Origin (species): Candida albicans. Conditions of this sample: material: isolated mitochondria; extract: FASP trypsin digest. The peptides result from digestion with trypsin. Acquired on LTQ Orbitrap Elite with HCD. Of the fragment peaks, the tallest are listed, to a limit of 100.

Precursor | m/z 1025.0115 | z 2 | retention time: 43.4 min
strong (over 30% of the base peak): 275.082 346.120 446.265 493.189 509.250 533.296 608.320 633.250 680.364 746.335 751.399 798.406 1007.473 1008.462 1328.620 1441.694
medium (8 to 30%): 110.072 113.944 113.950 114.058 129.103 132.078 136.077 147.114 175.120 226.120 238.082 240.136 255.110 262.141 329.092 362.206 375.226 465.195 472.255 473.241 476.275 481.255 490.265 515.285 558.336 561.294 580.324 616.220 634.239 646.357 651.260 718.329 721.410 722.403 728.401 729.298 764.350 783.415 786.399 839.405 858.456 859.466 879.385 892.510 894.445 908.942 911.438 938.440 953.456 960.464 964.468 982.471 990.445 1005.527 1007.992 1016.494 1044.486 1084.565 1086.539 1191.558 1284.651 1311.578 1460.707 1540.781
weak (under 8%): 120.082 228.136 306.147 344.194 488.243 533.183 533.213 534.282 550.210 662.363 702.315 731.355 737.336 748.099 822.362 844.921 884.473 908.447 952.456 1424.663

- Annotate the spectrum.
  y(1) = 147.114 | y(3) = 362.206 | y(4) = 490.265 | y(6) = 646.357 | y(7) = 783.415 | y(8) = 884.473 | y(9) = 1044.486 | y(10) = 1191.558 | y(11) = 1328.620 | y(12) = 1441.694 | y(13) = 1540.781 | y(14)++ = 839.405 | b(5) = 509.250 | b(6) = 608.320 | b(7) = 721.410 | b(8) = 858.456 | b(9) = 1005.527 | b(13) = 1460.707 | b(16)++ = 908.447 | y(1)-H2O = 129.103 | y(3)-H2O = 344.194 | y(4)-H2O = 472.255 | y(4)-NH3 = 473.241 | y(11)-NH3 = 1311.578 | y(12)-NH3 = 1424.663 | b(3)-H2O = 240.136 | a(5) = 481.255 | a(6) = 580.324 | p-NH3++ = 1016.494 | immonium H = 110.072 | immonium F = 120.082 | b(8) M+1 = 859.466 | b(16)++ M+1 = 908.942

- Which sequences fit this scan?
  GSINHVIHFC[Carbamidomethyl]THGVQQSK
Confidence in the match: near certain